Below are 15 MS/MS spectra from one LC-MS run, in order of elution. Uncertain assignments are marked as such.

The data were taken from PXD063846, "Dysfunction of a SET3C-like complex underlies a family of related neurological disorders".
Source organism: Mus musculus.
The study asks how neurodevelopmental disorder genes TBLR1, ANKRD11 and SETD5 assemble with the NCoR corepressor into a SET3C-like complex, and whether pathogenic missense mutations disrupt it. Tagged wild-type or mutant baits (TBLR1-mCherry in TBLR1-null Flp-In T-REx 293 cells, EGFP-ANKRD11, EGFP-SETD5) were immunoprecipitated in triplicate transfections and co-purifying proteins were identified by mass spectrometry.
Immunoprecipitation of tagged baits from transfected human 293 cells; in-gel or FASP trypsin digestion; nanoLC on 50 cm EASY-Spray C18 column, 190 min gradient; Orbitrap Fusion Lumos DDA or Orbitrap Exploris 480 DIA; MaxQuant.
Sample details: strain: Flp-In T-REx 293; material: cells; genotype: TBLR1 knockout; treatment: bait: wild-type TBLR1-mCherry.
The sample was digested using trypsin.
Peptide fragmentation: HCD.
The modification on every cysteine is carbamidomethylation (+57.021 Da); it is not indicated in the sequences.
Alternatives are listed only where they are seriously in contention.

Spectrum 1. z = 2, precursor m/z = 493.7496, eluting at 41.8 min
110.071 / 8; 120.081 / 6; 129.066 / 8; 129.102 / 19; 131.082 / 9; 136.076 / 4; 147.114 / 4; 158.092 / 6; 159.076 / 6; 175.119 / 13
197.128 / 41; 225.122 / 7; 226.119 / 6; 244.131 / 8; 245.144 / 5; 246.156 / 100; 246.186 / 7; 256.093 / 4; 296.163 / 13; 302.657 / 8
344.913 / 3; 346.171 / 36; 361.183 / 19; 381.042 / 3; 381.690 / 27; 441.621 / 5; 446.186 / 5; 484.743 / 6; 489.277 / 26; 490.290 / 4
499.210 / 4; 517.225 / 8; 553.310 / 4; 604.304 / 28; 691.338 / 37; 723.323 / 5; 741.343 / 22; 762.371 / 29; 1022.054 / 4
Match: [-17.0265]-QIASDKDAR (confidence 99%)
Mods: cyclisation to pyroglutamate on the N-terminus | Theoretical neutral mass: 985.4829 Da | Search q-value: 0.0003 | Neutral mass: 985.485 Da
Identified fragments: internal AS-CO at 131.082, y1-NH3 at 158.092, internal AS at 159.076, y1 at 175.119, a2 at 197.128, b2 at 225.122, internal DK at 244.131, y4++ at 245.144, y2 at 246.156, b3 at 296.163, y5++ at 302.657, y6++ at 346.171, y3 at 361.183, y7++ at 381.690, internal SDKD at 446.186, prec-H2O++ at 484.743, y4 at 489.277, y5 at 604.304, y6 at 691.338, b7-H2O at 723.323, b7 at 741.343, y7 at 762.371

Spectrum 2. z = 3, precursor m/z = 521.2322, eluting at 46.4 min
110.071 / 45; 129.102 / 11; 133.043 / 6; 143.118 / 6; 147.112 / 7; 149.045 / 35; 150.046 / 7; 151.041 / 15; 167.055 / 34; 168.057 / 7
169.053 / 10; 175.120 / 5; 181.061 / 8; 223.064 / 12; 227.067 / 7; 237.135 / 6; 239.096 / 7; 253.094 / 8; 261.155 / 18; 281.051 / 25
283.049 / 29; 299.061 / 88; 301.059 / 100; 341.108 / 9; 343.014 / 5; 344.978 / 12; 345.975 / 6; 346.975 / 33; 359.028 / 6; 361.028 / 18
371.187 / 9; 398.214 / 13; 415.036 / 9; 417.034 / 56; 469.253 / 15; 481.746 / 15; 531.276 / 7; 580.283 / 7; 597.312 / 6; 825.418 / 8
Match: [-17.0265]-QDNCVHDLQAHNK (confidence 99%)
Mods: cyclisation to pyroglutamate on the N-terminus | Theoretical neutral mass: 1560.6739 Da | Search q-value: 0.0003 | Neutral mass: 1560.675 Da
Identified fragments: imm. H at 110.071, y1-H2O at 129.102, imm. C(cam) at 133.043, y1 at 147.112, b2 at 227.067, y2 at 261.155, b3 at 341.108, y3 at 398.214, y4 at 469.253, y8++ at 481.746, y9++ at 531.276, y5-NH3 at 580.283, y5 at 597.312, y7 at 825.418

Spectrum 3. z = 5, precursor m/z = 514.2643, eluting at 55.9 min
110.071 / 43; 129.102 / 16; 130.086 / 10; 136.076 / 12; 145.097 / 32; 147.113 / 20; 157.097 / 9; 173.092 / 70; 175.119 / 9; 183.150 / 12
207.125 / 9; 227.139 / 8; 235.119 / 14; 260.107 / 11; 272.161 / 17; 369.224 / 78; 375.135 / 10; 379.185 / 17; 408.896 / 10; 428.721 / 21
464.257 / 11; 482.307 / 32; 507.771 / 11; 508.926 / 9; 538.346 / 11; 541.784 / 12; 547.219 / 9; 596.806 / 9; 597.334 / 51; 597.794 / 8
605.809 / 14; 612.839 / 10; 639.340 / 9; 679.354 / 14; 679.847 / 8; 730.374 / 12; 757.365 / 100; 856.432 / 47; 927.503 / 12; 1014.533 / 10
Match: SPHSTVPEHHPHPISPYEHLLR (confidence 60%)
Neutral mass: 2566.285 Da
Identified fragments: imm. H at 110.071, imm. Y at 136.076, a2 at 157.097, y1 at 175.119, y10+++ at 408.896, y7++ at 464.257, y8++ at 507.771, y4 at 538.346, y10++ at 612.839, y7 at 927.503, y8 at 1014.533
Probably mixed in: TAVCDIPPR [z=2] - b2 at 173.092, b3 at 272.161, y3 at 369.224, y4 at 482.307, b5 at 547.219, y5 at 597.334, y6 at 757.365, y7 at 856.432

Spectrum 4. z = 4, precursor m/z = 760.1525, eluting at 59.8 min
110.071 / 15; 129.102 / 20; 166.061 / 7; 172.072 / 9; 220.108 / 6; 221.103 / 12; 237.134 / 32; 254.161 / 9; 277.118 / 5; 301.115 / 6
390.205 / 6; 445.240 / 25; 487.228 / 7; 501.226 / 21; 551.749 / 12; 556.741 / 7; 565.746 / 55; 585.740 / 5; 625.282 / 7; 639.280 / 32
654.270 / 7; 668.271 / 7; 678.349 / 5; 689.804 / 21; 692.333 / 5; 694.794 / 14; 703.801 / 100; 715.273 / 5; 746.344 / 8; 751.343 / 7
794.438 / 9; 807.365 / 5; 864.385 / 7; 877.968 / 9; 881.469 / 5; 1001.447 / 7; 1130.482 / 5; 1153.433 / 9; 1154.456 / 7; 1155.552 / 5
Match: KQQQLEEEAAKPPEPEKPVSPPPVEQK (confidence 60%)
Neutral mass: 3036.581 Da
Identified fragments: y1-H2O at 129.102, y7 at 794.438, y16++ at 877.968, y8 at 881.469, b10 at 1155.552

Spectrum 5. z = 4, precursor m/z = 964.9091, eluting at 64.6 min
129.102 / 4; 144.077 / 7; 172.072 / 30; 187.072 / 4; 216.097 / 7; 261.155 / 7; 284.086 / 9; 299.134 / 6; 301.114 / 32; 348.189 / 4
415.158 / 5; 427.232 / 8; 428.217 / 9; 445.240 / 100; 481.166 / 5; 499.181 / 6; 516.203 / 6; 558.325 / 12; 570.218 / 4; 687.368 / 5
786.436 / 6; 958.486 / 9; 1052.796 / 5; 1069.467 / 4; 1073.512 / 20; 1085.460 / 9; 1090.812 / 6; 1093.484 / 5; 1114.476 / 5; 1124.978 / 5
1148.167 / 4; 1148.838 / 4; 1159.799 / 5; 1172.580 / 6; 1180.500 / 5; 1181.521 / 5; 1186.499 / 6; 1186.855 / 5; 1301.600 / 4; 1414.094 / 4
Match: NGENTANGEENGAHTIANNHTDM[+15.9949]M[+15.9949]EVDGDVEIPSNK (confidence 90%)
Mods: oxidation on M23 and oxidation on M24 | Theoretical neutral mass: 3855.6184 Da | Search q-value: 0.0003 | Neutral mass: 3855.607 Da
Identified fragments: y1-H2O at 129.102, a2 at 144.077, b2 at 172.072, internal GE at 187.072, internal NT at 216.097, y2 at 261.155, b3-NH3 at 284.086, internal PSN at 299.134, b3 at 301.114, y3 at 348.189, b4 at 415.158, y4-H2O at 427.232, y4-NH3 at 428.217, y4 at 445.240, b5-NH3 at 499.181, b5 at 516.203, y5 at 558.325, b6-NH3 at 570.218, y6 at 687.368, y7 at 786.436, y9 at 958.486, y29+++ at 1052.796, y10 at 1073.512, y30+++ at 1090.812, y31+++ at 1114.476, y32+++ at 1148.167, y11 at 1172.580

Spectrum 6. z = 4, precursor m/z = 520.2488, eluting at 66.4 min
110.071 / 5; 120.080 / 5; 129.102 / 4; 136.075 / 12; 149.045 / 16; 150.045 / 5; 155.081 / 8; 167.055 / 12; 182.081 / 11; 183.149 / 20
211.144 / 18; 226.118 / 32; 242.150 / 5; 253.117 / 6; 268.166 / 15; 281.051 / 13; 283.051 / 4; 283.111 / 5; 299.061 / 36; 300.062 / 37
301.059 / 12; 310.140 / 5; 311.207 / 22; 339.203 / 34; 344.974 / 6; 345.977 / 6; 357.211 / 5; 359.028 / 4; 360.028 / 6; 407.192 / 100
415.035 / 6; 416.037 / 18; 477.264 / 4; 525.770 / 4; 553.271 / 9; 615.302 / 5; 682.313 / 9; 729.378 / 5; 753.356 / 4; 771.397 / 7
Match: KPLHLDGGYCSPAEGFSSR (confidence 60%)
Neutral mass: 2076.966 Da
Identified fragments: imm. H at 110.071, imm. F at 120.080, imm. Y at 136.075, y5 at 553.271, y6 at 682.313, y7 at 753.356

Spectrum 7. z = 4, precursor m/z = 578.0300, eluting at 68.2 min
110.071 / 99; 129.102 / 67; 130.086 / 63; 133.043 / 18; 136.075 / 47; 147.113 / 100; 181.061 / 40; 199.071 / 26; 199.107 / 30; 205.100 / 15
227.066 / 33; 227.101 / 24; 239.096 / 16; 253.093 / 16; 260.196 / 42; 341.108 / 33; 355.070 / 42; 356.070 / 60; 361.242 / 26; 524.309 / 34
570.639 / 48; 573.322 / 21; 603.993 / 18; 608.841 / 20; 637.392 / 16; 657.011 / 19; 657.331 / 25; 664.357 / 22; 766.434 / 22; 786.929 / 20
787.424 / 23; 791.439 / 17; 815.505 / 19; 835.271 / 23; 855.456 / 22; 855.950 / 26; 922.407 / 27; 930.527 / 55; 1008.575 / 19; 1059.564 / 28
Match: [-17.0265]-QDNCVHDLQAHNKEIYTIK (confidence 99%)
Mods: cyclisation to pyroglutamate on the N-terminus | Theoretical neutral mass: 2308.0906 Da | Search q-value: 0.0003 | Neutral mass: 2308.091 Da
Identified fragments: imm. H at 110.071, y1-H2O at 129.102, y1-NH3 at 130.086, imm. C(cam) at 133.043, imm. Y at 136.075, y1 at 147.113, a2 at 199.071, b2 at 227.066, internal HD at 253.093, y2 at 260.196, b3 at 341.108, y3 at 361.242, y4 at 524.309, y14+++ at 570.639, y9++ at 573.322, y10++ at 608.841, y5 at 637.392, y16+++ at 657.011, y11-NH3++ at 664.357, y6 at 766.434, y13++ at 786.929, y13++ isotope at 787.424, b7-NH3 at 835.271, y14++ at 855.456, y14++ isotope at 855.950, y8 at 1008.575

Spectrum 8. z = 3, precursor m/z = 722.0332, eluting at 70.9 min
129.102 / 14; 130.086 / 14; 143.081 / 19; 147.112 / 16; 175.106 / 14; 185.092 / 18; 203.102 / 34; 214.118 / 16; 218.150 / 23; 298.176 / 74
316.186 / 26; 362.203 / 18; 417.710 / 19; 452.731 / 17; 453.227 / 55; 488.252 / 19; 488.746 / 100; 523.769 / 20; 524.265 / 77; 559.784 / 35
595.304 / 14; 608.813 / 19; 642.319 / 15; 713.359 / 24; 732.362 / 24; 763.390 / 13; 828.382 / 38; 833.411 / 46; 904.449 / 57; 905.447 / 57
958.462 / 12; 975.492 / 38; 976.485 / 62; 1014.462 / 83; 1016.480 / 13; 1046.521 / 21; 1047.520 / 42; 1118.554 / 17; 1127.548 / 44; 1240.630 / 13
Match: TLLTDSATTARELCNALADK (confidence 55%)
Neutral mass: 2163.078 Da
Identified fragments: y1-H2O at 129.102, y1-NH3 at 130.086, y1 at 147.112, y8++ at 452.731, y10++ at 595.304, b9 at 904.449, b9 isotope at 905.447, b10 at 975.492, y9-NH3 at 1016.480

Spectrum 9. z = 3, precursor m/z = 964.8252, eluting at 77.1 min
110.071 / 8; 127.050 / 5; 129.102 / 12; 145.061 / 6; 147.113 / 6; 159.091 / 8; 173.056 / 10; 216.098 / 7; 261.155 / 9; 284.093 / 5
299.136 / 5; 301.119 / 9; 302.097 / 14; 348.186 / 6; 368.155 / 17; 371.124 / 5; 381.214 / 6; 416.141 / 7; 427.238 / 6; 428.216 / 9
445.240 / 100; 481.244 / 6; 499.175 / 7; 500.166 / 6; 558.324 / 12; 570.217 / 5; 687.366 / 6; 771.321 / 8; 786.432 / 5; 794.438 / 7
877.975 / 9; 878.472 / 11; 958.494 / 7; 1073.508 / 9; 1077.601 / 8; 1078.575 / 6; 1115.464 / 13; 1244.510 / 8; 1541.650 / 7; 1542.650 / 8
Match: [-17.0265]-QQQLEEEAAKPPEPEKPVSPPPVEQK (confidence 60%)
Neutral mass: 2891.454 Da
Identified fragments: y1-H2O at 129.102, y1 at 147.113, b3 at 368.155, b4 at 481.244, y7 at 794.438, y16++ at 877.975, y16++ isotope at 878.472, y10 at 1077.601

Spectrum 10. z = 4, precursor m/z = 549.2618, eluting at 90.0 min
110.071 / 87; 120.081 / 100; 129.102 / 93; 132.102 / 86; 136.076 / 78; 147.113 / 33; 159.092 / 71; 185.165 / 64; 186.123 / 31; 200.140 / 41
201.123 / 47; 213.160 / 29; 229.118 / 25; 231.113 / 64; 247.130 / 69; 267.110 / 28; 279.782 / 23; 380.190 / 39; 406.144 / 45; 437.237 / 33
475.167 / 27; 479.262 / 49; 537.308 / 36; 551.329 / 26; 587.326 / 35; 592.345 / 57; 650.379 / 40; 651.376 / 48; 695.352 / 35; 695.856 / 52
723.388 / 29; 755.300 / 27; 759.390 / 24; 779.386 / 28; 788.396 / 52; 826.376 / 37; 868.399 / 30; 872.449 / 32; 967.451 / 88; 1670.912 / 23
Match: [-17.0265]-QFM[+15.9949]NVWTDHEKEIFKDK (confidence 90%)
Mods: cyclisation to pyroglutamate on the N-terminus and oxidation on M3 | Theoretical neutral mass: 2193.0201 Da | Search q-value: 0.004 | Neutral mass: 2193.018 Da
Identified fragments: imm. H at 110.071, imm. F at 120.081, y1-H2O at 129.102, y1 at 147.113, imm. W at 159.092, a2 at 231.113, b3 at 406.144, y4 at 537.308, y9++ at 587.326, y5 at 650.379, y11++ at 695.352, y11++ isotope at 695.856, y12-H2O++ at 779.386, y12++ at 788.396

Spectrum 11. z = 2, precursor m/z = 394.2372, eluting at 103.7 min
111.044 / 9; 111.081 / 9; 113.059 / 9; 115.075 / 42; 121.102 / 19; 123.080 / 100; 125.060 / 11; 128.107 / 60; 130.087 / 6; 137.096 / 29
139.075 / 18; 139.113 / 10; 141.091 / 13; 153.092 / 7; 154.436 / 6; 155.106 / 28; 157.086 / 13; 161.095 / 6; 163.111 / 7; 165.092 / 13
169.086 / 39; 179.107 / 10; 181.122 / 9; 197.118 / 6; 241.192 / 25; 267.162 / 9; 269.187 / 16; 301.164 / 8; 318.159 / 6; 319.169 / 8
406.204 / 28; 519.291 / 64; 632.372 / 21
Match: [+42.0106]-ILGSLSR (confidence 85%)
Mods: acetylation on the N-terminus | Theoretical neutral mass: 786.4600 Da | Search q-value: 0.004 | Neutral mass: 786.460 Da
Identified fragments: a1 at 128.107, a2 at 241.192, b2 at 269.187, y5 at 519.291, y6 at 632.372

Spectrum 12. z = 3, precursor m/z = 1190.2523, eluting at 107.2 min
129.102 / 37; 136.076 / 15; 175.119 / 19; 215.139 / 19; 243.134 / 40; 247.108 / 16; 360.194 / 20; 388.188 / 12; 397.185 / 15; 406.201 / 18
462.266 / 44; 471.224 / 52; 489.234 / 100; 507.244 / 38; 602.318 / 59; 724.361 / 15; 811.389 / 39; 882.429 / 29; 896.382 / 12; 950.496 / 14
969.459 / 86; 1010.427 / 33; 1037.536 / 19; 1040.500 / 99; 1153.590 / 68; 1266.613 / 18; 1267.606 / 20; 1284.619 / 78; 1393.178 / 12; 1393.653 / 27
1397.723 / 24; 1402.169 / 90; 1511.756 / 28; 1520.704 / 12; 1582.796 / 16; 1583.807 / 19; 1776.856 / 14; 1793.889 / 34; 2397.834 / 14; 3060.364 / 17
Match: EIYTIKW[+15.9949]SPTGPGTNNPNANLMLASASFDSTVR (confidence 99%)
Mods: oxidation on W7 | Theoretical neutral mass: 3567.7304 Da | Neutral mass: 3567.735 Da
Identified fragments: imm. Y at 136.076, y1 at 175.119, a2 at 215.139, b2 at 243.134, b3-H2O at 388.188, internal NPNA at 397.185, b3 at 406.201, y4 at 462.266, b4-H2O at 489.234, b4 at 507.244, b5-H2O at 602.318, y6 at 724.361, y7 at 811.389, y8 at 882.429, b7 at 950.496, y9 at 969.459, b8 at 1037.536, y10 at 1040.500, y11 at 1153.590, y25++ at 1266.613, y12-NH3 at 1267.606, y12 at 1284.619, y13 at 1397.723, y27-H2O++ at 1402.169, y14 at 1511.756, y15 at 1582.796, y15 isotope at 1583.807, y17-NH3 at 1776.856, y17 at 1793.889

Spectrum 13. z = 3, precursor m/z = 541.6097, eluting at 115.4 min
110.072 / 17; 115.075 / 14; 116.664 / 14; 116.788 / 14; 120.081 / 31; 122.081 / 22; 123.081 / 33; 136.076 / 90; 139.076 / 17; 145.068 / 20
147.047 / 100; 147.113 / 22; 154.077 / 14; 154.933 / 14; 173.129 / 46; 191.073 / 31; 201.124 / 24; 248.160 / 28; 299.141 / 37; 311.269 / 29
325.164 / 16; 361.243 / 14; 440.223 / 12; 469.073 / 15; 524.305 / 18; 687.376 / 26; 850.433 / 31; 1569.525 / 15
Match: TVAECVLYYYLTK (confidence 99%)
Mods: only the fixed ones | Theoretical neutral mass: 1621.8062 Da | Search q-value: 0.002 | Neutral mass: 1621.807 Da
Identified fragments: imm. Y at 136.076, y1 at 147.113, a2 at 173.129, b2 at 201.124, y2 at 248.160, y3 at 361.243, y4 at 524.305, y5 at 687.376, y6 at 850.433

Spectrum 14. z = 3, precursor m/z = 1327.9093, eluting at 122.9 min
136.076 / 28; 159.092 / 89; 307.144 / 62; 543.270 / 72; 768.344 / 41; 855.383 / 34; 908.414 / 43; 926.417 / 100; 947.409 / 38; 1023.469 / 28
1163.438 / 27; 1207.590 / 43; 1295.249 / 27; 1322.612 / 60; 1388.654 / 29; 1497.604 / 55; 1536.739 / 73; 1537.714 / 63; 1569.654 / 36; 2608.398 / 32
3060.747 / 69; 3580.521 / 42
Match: [-17.0265]-QQFPFHSAPALDVDWQSNNTFASCSTDMCIHVCK (confidence 90%)
Mods: cyclisation to pyroglutamate on the N-terminus | Theoretical neutral mass: 3980.7015 Da | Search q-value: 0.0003 | Neutral mass: 3980.706 Da
Identified fragments: imm. W at 159.092, y2 at 307.144, y4 at 543.270, b6 at 768.344, b7 at 855.383, b8-H2O at 908.414, b8 at 926.417, y7 at 947.409, b9 at 1023.469, b11 at 1207.590, b12 at 1322.612, y12 at 1497.604, b14 at 1536.739

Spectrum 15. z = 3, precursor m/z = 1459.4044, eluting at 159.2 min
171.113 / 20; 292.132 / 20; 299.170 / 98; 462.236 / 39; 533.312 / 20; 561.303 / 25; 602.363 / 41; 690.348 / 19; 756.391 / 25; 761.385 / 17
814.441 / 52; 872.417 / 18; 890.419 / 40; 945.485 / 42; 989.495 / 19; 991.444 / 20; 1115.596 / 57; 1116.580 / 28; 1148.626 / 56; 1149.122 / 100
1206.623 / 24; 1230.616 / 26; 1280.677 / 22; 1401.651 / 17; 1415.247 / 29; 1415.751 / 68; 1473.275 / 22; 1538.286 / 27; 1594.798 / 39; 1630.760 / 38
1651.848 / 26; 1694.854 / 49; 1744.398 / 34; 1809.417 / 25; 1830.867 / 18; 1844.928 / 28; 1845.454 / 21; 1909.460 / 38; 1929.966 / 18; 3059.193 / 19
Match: GLQYVEAEVSINEDGTLFDGRPIESLSLIDAVMPDVVQTR (confidence 90%)
Mods: none | Theoretical neutral mass: 4375.1893 Da | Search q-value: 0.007 | Neutral mass: 4375.191 Da
Identified fragments: b2 at 171.113, internal QY at 292.132, b3 at 299.170, b4 at 462.236, a5 at 533.312, b5 at 561.303, y5 at 602.363, b6 at 690.348, b7 at 761.385, y7 at 814.441, b8-H2O at 872.417, b8 at 890.419, y8 at 945.485, b9 at 989.495, y10 at 1115.596, y21++ at 1148.626, y21++ isotope at 1149.122, y11 at 1230.616, y26++ at 1415.247, y26++ isotope at 1415.751